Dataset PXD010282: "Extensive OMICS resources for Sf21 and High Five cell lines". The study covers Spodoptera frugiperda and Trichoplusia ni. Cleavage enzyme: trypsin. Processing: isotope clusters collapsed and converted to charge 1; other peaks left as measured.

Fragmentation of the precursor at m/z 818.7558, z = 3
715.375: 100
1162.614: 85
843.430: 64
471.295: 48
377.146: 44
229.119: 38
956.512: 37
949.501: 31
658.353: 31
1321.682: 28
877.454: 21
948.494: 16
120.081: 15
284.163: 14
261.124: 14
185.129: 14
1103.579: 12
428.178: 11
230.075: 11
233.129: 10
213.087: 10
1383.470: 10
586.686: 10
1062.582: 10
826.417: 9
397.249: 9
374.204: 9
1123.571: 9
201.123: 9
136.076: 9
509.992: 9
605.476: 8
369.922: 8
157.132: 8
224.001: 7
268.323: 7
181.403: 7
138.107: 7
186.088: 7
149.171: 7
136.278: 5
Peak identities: 120.081 imm F, 201.123 a2+, 229.119 b2+, 284.163 internal VPS, 428.178 internal PDSQ, 658.353 y6+, 715.375 y7+, 826.417 y8-NH3+, 843.430 y8+, 956.512 y9+, 1103.579 y10+
Matches:
- VEVPSVLPDSQAEFLQGPGETVR, 0.90
Theoretical neutral mass: 2453.2438 Da
Error: +0.7 ppm
Intensity explained: 42%
Cleavages seen: 6 of 22
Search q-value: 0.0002
Source protein: Uncharacterized protein LOC113500728 isoform X1 (LOC113500728, A0A7E5WB46)
Taxon: Trichoplusia ni
Measured neutral mass: 2453.246 Da